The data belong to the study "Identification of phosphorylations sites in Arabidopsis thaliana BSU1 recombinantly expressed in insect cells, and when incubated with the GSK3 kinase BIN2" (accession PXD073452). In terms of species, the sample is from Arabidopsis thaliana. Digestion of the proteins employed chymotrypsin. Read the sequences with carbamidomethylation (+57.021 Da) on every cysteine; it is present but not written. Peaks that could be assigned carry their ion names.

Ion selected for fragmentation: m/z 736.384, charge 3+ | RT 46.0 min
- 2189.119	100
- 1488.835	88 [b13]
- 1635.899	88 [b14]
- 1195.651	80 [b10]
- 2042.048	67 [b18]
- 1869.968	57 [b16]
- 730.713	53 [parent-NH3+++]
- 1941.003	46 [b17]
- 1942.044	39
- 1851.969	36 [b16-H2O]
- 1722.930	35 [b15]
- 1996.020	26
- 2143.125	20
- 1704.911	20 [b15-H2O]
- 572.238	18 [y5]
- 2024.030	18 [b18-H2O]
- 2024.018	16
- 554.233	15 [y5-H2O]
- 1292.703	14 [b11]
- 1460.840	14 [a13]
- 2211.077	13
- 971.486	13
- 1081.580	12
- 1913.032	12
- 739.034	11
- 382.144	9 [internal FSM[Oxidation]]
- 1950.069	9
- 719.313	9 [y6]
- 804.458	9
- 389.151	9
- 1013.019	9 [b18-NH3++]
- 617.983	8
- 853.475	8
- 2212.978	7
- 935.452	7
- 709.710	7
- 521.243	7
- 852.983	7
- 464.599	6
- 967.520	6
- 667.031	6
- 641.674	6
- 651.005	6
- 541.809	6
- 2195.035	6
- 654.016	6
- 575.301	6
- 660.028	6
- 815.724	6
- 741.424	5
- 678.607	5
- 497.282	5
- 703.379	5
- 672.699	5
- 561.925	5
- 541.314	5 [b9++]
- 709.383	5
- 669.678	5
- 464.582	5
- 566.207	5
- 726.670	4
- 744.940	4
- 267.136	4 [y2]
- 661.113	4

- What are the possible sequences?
  RVRVLDINDNPPVFSM[Oxidation]ATF
Confidence: 99%

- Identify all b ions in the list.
  b9, b10, b11, b13, b14, b15, b16, b17 and b18.

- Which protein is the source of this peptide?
  Desmoglein-1 (DSG1, Q02413, Homo sapiens), residues 144 to 162.